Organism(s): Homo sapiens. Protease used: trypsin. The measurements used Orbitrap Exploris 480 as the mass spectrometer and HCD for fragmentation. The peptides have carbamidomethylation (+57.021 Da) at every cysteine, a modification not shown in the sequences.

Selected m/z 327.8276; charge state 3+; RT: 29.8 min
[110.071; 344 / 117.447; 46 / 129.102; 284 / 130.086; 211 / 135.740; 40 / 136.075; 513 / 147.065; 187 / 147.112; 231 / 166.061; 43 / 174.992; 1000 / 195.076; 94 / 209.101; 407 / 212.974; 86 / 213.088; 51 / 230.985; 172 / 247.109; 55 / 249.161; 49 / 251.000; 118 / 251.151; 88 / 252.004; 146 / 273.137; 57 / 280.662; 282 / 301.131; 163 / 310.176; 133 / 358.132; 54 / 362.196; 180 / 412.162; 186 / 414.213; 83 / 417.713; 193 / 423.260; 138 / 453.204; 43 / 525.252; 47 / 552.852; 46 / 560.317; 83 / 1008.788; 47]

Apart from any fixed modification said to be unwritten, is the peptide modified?
The answer is no.

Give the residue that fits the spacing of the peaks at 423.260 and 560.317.
Here the gap is 137.057, a match for histidine (H) with its residue mass of 137.059.

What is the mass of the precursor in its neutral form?
In daltons, 980.461, from (m/z − 1.00728) × 3.

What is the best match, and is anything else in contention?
{"EEYHLYK": 0.99}

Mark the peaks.
| m/z | ion |
|---|---|
| 136.08 | imm(Y) |
| 110.07 | imm(H) |
| 129.10 | y1-H2O |
| 280.66 | y4^2+ |
| 147.11 | y1 |
| 130.09 | y1-NH3 |
| 417.71 | y6-H2O^2+ |
| 362.20 | y5^2+ |
| 423.26 | y3 |
| 310.18 | y2 |
| 414.21 | YHL internal |
| 560.32 | y4 |